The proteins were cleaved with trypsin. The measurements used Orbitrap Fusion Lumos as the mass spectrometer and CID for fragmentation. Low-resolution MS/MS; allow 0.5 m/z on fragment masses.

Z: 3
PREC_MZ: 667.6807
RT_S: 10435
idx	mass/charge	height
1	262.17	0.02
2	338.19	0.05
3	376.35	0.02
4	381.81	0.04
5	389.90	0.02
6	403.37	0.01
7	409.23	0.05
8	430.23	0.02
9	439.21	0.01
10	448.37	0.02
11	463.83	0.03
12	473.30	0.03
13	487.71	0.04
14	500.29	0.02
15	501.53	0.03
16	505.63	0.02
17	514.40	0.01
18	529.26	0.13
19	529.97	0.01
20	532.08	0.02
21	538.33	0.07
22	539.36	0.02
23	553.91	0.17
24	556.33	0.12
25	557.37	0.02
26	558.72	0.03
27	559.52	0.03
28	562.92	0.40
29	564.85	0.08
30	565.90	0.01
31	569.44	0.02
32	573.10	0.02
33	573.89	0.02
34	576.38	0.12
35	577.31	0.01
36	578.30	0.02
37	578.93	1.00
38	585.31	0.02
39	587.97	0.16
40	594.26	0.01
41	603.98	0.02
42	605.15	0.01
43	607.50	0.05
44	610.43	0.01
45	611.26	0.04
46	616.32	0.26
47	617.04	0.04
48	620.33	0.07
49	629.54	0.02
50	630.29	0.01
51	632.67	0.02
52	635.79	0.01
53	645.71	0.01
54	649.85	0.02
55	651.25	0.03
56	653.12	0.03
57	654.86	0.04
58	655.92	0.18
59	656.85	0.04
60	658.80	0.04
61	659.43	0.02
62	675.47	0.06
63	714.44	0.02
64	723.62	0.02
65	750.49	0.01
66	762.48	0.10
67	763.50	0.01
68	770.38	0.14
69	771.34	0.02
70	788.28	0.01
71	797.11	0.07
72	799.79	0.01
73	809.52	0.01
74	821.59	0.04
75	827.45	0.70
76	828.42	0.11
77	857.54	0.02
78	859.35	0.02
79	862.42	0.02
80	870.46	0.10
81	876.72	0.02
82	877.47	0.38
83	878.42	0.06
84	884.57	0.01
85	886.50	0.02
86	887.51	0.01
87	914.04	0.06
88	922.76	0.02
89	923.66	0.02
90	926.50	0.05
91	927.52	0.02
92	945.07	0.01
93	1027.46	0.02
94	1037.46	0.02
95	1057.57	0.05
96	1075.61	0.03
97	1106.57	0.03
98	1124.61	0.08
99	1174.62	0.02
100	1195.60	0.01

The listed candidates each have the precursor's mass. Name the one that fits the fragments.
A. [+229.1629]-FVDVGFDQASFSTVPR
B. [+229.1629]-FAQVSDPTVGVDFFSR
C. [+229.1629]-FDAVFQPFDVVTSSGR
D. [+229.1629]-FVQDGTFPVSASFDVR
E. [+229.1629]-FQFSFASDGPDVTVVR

Select B ([+229.1629]-FAQVSDPTVGVDFFSR).

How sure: 99%
Annotation:
* 262.17 = y2
* 409.23 = y3
* 448.37 = b2
* 463.83 = y8++
* 529.26 = b8-H2O++
* 553.91 = y10-H2O++
* 556.33 = y4
* 557.37 = y4 isotope
* 562.92 = y10++
* 576.38 = b3
* 577.31 = b3 isotope
* 578.93 = b9-H2O++
* 587.97 = b9++
* 616.32 = b10++
* 620.33 = y11++
* 675.47 = b4
* 714.44 = b12-H2O++
* 762.48 = b5
* 763.50 = b5 isotope
* 770.38 = y6
* 771.34 = y6 isotope
* 797.11 = b13++
* 827.45 = y7
* 828.42 = y7 isotope
* 870.46 = b14++
* 877.47 = b6
* 878.42 = b6 isotope
* 914.04 = b15++
* 926.50 = y8
* 927.52 = y8 isotope
* 1057.57 = b8-H2O
* 1075.61 = b8
* 1106.57 = y10-H2O
* 1124.61 = y10